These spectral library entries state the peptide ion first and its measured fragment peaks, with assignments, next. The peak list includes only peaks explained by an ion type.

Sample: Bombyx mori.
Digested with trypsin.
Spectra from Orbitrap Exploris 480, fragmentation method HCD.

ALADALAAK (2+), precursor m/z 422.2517
129.102[18] "y1-H2O"
130.087[9] "y1-NH3"
143.082[2] "int. AA"
147.113[20] "y1"
157.134[100] "a2"
159.077[2] "int. AD-CO"
185.129[32] "b2"
187.072[4] "int. AD"
200.140[2] "y2-H2O"
201.124[3] "y2-NH3"
218.150[14] "y2"
256.166[6] "b3"
258.109[18] "int. ADA"
289.188[17] "y3"
300.156[6] "int. LAD"
327.204[2] "int. ALAA"
343.198[5] "a4"
353.181[2] "b4-H2O"
371.193[14] "b4"
402.272[5] "y4"
413.242[1] "parent-H2O++"
414.236[4] "a5"
424.219[2] "b5-H2O"
442.231[11] "b5"
473.309[13] "y5"
588.336[16] "y6"
641.369[1] "y7-H2O"
659.374[45] "y7"
772.460[2] "y8"
Est. probability: 99%

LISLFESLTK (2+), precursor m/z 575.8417
120.081[28] "imm. F"
129.102[37] "y1-H2O"
130.087[7] "y1-NH3"
147.113[13] "y1"
173.129[11] "int. IS-CO"
197.129[3] "int. LT-H2O"
199.181[100] "a2"
201.124[16] "int. IS"
215.139[2] "int. LT"
227.176[27] "b2"
230.150[2] "y2-H2O"
233.165[5] "int. LF-CO"
248.161[10] "y2"
261.160[7] "int. LF"
277.119[6] "int. FE"
296.199[7] "b3-H2O"
314.208[7] "b3"
346.142[4] "int. FES-H2O"
348.192[5] "int. SLF"
361.246[7] "y3"
364.153[4] "int. FES"
390.205[2] "int. LFE"
448.278[15] "y4"
477.234[4] "int. SLFE"
559.311[4] "y5-H2O"
706.378[2] "y6-H2O"
724.388[24] "y6"
837.478[8] "y7"
906.496[6] "y8-H2O"
924.507[69] "y8"
1037.591[5] "y9"
Est. probability: 99%

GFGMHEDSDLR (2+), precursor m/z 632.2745
157.109[2] "y1-H2O"
158.093[7] "y1-NH3"
175.119[44] "y1"
177.103[20] "a2"
201.123[1] "int. DL-CO"
205.098[11] "b2"
229.120[2] "int. DL"
239.115[2] "int. HE-CO"
262.119[27] "b3"
267.109[6] "int. HE"
269.107[4] "int. MH"
271.177[10] "y2-NH3"
288.204[100] "y2"
326.128[5] "int. GMH"
382.136[3] "int. HED"
403.232[1] "y3"
436.200[26] "y7++"
455.175[2] "int. GMHE"
490.264[10] "y4"
603.766[4] "y10++"
605.292[14] "y5"
623.273[2] "parent-H2O++"
659.263[4] "b6"
716.327[3] "y6-H2O"
734.333[34] "y6"
774.289[4] "b7"
854.371[2] "y7-NH3"
861.330[1] "b8"
871.394[32] "y7"
958.337[4] "b9-H2O"
976.348[17] "b9"
1059.455[12] "y9"
Est. probability: 99%